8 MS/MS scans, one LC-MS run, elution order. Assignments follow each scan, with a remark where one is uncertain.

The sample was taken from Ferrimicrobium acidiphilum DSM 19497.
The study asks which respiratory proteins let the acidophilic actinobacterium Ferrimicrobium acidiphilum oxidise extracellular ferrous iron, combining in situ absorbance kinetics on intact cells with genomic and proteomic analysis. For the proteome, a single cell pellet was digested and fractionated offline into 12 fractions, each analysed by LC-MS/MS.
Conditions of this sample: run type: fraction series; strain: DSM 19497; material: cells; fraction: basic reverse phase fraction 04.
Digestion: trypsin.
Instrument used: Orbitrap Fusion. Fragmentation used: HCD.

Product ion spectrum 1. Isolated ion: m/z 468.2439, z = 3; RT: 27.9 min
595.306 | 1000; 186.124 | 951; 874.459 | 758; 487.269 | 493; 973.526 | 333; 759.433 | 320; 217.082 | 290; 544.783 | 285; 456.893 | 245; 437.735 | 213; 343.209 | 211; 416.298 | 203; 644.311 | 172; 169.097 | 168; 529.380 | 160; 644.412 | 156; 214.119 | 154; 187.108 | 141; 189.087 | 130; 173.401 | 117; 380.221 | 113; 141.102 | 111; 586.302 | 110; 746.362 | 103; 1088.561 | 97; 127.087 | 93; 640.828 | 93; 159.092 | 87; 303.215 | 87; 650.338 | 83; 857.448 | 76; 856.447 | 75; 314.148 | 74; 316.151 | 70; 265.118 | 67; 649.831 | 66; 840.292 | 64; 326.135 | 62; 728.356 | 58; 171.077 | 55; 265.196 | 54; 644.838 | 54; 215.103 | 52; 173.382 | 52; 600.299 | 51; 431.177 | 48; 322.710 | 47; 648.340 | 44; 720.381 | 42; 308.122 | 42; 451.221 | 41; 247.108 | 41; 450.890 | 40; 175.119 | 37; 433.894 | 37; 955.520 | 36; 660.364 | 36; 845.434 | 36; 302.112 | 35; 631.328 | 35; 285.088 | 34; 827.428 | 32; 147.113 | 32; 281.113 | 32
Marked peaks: 147.113: y1, 186.124: a2, 187.108: int DV-CO, 189.087: int TD-CO, 214.119: b2, 215.103: int DV, 217.082: int TD, 265.196: y4++, 303.215: y2, 316.151: int VTD, 322.710: y5++, 380.221: y6++, 416.298: y3, 431.177: int TDVD, 437.735: y7++, 487.269: y8++, 529.380: y4, 544.783: y9++, 586.302: y10-H2O++, 595.306: y10++, 644.412: y5, 644.838: y11++, 759.433: y6, 856.447: y7-H2O, 857.448: y7-NH3, 874.459: y7, 955.520: y8-H2O, 973.526: y8, 1088.561: y9
Candidate: NVTDVDDDILRK
Assignment confidence: 99%

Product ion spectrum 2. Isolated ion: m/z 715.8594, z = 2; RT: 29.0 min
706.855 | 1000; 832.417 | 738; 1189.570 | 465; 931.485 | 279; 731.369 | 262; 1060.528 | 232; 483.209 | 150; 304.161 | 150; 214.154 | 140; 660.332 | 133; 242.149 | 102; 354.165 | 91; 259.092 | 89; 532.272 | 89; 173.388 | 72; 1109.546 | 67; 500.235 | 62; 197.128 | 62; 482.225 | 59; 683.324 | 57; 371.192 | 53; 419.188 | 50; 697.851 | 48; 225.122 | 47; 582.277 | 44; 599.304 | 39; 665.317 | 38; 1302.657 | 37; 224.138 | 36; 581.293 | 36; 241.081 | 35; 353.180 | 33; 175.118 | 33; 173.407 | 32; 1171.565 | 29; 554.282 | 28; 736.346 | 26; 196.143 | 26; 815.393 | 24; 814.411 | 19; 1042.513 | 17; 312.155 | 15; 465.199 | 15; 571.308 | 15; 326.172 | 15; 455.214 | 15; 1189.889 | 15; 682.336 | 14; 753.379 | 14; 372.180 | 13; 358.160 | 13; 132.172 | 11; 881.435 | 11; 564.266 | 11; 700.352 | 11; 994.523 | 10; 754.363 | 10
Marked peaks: 175.118: y1, 214.154: a2, 224.138: b2-H2O, 225.122: b2-NH3, 241.081: int EE-H2O, 242.149: b2, 259.092: int EE, 304.161: y2, 353.180: b3-H2O, 354.165: b3-NH3, 358.160: int EEV, 371.192: b3, 419.188: y3, 482.225: b4-H2O, 483.209: b4-NH3, 500.235: b4, 532.272: y4, 571.308: a5, 581.293: b5-H2O, 582.277: b5-NH3, 599.304: b5, 660.332: y5, 682.336: b6-H2O, 683.324: b6-NH3, 700.352: b6, 706.855: precursor-H2O++, 731.369: y6, 753.379: b7-H2O, 754.363: b7-NH3, 814.411: y7-H2O, 815.393: y7-NH3, 832.417: y7, 881.435: b8-H2O, 931.485: y8, 994.523: b9-H2O, 1042.513: y9-H2O, 1060.528: y9, 1109.546: b10-H2O, 1171.565: y10-H2O, 1189.570: y10, 1302.657: y11
Candidate: QLEEVTAQLDER
Assignment confidence: 99%

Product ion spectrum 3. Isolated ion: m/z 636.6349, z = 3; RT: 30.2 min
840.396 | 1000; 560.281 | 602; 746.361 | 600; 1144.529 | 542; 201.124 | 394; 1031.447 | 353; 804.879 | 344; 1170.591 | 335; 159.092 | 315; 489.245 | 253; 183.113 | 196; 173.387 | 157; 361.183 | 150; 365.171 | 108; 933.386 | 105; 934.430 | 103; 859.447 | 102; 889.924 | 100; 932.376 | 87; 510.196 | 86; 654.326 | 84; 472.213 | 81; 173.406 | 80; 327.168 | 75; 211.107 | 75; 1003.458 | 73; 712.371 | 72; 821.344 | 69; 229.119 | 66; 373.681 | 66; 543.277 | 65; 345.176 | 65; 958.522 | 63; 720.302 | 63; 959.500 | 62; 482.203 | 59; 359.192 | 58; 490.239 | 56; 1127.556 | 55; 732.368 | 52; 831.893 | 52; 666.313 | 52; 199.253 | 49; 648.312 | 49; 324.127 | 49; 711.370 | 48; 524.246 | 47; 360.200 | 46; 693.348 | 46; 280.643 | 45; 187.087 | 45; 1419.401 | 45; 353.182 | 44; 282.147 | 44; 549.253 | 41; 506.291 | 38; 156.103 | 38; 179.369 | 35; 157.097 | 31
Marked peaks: 159.092: imm W, 201.124: a2, 211.107: b2-H2O, 229.119: b2, 280.643: y5++, 282.147: b3-H2O, 361.183: y3, 365.171: y6-NH3++, 373.681: y6++, 472.213: b5, 489.245: y4, 560.281: y5, 654.326: y11++, 720.302: b7-H2O, 746.361: y6, 804.879: y14++, 831.893: y15-NH3++, 840.396: y15++, 859.447: y7, 889.924: y16++, 932.376: b9-H2O, 958.522: y8, 1031.447: b10-H2O, 1144.529: b11-H2O, 1170.591: y10
Candidate: EVADGEHPDVLWAQGER
Assignment confidence: 99%

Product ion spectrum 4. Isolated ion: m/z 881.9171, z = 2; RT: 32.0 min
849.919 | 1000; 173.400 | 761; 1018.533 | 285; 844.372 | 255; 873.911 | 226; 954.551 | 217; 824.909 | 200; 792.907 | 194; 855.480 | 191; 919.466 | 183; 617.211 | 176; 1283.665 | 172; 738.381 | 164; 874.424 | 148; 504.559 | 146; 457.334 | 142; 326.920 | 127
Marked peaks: 617.211: b6, 738.381: y13++, 844.372: b8, 849.919: precursor-CH4SO++, 919.466: y8, 1018.533: y9
Candidate: DGDEEAKVEM[Oxidation]VAANLR
Assignment confidence: 90%

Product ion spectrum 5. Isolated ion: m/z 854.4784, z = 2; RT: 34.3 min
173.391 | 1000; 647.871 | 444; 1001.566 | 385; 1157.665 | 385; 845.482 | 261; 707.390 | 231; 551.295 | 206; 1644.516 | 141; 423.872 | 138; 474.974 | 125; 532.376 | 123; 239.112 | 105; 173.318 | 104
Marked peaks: 551.295: b6, 647.871: y13++, 707.390: b8, 845.482: y8, 1001.566: y10, 1157.665: y12
Candidate: VSGGLHGVGVSVVNALSR
Assignment confidence: 60%
Other contenders: other (40%)

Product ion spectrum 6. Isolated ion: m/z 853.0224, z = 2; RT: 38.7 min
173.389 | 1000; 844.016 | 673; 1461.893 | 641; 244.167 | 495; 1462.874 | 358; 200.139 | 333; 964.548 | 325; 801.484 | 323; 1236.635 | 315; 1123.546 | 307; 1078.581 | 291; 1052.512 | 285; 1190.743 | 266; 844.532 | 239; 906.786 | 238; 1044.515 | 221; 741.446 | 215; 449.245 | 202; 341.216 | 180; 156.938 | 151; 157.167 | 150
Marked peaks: 244.167: y2, 844.016: precursor-H2O++, 1190.743: b12, 1461.893: b15
Candidate: VLRPGGVLGVLEVATPK
Assignment confidence: 60%
Other contenders: other (40%)

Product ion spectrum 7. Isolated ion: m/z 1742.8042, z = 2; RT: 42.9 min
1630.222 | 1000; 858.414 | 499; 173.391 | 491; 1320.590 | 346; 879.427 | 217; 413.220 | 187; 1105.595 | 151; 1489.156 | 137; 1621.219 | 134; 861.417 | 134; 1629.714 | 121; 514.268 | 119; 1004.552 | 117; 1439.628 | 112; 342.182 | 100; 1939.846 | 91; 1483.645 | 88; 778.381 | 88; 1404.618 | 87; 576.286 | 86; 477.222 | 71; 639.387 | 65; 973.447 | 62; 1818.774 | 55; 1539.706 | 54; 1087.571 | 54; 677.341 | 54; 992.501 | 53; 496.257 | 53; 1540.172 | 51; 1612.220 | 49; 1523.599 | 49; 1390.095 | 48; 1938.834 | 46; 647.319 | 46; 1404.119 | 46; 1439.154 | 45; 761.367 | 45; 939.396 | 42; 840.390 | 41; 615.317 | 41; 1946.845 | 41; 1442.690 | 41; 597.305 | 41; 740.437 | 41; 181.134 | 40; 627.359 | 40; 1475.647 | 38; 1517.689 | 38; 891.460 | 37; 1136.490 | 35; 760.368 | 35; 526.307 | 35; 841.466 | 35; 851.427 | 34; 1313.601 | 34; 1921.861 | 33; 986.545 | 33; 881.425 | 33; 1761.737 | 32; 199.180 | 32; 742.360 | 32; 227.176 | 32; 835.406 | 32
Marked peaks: 199.180: a2, 227.176: b2, 342.182: int PPF, 413.220: int PPFA, 477.222: int PNGHA, 514.268: int PPFAT, 576.286: int PNGHAV, 615.317: int PPFATT, 639.387: b6, 647.319: y6, 740.437: b7, 761.367: y7, 840.390: y8-H2O, 841.466: b8, 858.414: y8, 973.447: y9, 986.545: b9-H2O, 1004.552: b9, 1087.571: b10-H2O, 1105.595: b10, 1136.490: y10, 1320.590: y12, 1483.645: y13, 1621.219: y31-NH3++, 1629.714: y31++
Candidate: LLPPFATTYTPSYSGAGGGYYPSYDPNGHAVTY
Assignment confidence: 90%

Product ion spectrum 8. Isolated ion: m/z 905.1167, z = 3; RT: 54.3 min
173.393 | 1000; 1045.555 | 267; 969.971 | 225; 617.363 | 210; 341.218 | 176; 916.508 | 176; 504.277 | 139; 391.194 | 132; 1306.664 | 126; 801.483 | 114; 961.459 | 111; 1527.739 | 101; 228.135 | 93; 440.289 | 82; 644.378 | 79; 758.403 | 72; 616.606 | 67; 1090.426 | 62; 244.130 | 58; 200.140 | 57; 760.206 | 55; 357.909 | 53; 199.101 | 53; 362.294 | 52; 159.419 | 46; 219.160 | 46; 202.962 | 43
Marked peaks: 200.140: a2, 228.135: b2, 244.130: y4-NH3++, 341.218: b3, 391.194: y3, 440.289: b4, 504.277: y4, 617.363: y5, 644.378: b6, 801.483: y7, 916.508: y8, 961.459: y16-NH3++, 969.971: y16++, 1045.555: y9, 1306.664: y11
Candidate: NLLVGFMPWEGYNFEDAIIISER
Assignment confidence: 99%